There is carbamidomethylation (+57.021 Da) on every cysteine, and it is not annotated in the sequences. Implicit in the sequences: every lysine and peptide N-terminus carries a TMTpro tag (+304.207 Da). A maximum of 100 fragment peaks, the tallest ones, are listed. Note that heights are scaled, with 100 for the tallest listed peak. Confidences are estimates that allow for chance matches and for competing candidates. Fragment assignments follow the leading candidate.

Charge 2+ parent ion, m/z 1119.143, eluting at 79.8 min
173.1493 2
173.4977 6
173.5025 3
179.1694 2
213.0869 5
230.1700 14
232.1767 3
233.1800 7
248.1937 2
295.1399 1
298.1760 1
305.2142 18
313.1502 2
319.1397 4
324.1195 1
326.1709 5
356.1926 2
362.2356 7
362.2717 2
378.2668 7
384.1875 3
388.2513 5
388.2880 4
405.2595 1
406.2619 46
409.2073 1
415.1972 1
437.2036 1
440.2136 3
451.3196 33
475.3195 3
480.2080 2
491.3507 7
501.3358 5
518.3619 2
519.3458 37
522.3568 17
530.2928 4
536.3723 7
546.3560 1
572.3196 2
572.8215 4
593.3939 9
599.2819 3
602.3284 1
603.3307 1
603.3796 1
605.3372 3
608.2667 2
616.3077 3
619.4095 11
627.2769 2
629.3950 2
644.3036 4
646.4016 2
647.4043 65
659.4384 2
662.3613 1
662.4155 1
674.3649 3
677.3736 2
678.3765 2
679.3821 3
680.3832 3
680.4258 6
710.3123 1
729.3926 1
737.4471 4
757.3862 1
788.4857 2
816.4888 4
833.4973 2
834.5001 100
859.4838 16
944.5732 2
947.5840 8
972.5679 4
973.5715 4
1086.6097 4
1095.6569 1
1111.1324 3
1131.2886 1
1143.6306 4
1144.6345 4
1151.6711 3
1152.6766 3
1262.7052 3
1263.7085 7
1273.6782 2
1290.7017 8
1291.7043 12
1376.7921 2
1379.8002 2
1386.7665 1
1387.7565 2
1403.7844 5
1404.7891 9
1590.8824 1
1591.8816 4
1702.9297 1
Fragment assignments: 213.0869 internal-PD | 305.2142 cleaved tag | 313.1502 internal-PGSA | 319.1397 internal-NGF | 326.1709 internal-PDL | 378.2668 a1 | 384.1875 internal-PGSAA | 406.2619 b1 | 440.2136 internal-PDLN | 451.3196 y1 | 491.3507 a2 | 501.3358 b2-H2O | 519.3458 b2 | 522.3568 y2 | 593.3939 y3 | 619.4095 a3 | 629.3950 b3-H2O | 644.3036 internal-PDLNGF | 647.4043 b3 | 662.4155 y4-H2O | 680.4258 y4 | 737.4471 y5 | 816.4888 y6-H2O | 834.5001 y6 | 859.4838 b5 | 944.5732 a6 | 947.5840 y7 | 972.5679 b6 | 973.5715 b6 13C | 1086.6097 b7 | 1143.6306 b8 | 1144.6345 b8 13C | 1151.6711 y9 | 1152.6766 y9 13C | 1262.7052 a9 | 1273.6782 b9-NH3 | 1290.7017 b9 | 1291.7043 b9 13C | 1386.7665 b10-NH3 | 1403.7844 b10 | 1590.8824 y13
Best candidate: TIQPDLNGFIPGSAAK, probability 99%
Mods: only the fixed ones | Bond coverage: 14 of 15 | Neutral mass: 2236.271 Da

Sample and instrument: Source species: Rattus norvegicus. Recorded for this sample: material: whole brain. Cleavage enzyme: trypsin. Instrument = Orbitrap Fusion; fragmentation = HCD.